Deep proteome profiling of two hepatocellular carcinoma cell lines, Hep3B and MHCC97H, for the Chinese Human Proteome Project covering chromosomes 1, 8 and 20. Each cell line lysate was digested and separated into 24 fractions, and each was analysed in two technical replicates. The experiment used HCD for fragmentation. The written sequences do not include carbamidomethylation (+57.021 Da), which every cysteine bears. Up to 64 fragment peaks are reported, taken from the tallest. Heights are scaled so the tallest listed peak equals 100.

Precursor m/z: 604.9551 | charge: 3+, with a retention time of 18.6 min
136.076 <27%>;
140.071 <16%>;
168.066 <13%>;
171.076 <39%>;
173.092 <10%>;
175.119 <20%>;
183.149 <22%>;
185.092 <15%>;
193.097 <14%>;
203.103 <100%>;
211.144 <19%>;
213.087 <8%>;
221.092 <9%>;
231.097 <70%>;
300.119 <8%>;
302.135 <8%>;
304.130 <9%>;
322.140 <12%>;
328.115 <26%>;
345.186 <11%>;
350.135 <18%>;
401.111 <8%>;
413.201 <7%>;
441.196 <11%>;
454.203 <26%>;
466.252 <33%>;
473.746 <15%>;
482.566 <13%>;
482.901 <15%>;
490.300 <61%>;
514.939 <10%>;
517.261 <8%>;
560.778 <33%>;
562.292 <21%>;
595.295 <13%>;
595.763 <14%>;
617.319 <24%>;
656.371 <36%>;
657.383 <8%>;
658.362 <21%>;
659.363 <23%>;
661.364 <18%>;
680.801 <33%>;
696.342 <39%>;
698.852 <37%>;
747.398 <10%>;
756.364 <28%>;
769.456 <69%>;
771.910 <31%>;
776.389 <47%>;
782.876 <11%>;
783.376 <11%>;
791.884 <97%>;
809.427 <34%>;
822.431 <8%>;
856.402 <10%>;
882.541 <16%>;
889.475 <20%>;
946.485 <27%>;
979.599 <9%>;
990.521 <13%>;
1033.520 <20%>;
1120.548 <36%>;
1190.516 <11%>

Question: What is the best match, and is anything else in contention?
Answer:
1. TEADYLSSHLTEGPHR 99%

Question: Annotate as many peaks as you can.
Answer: 203.103 = a2, 791.884 = y14++, 231.097 = b2, 696.342 = y6, 698.852 = y12++, 1120.548 = y10, 809.427 = y7, 560.778 = y10++, 466.252 = y4, 756.364 = y13++, 136.076 = Imm-Y, 946.485 = y8, 617.319 = y11++, 175.119 = y1, 1033.520 = y9, 350.135 = internal ADY, 473.746 = y8++, 595.295 = y5, 783.376 = y14-NH3++, 782.876 = y14-H2O++, 856.402 = y15++, 517.261 = y9++, 213.087 = b2-H2O, 302.135 = b3
Probably mixed in: GYTLDVTTGQR (2+), giving 221.092 = b2, 322.140 = b3, 562.292 = y5, 661.364 = y6, 776.389 = y7, 889.475 = y8, 990.521 = y9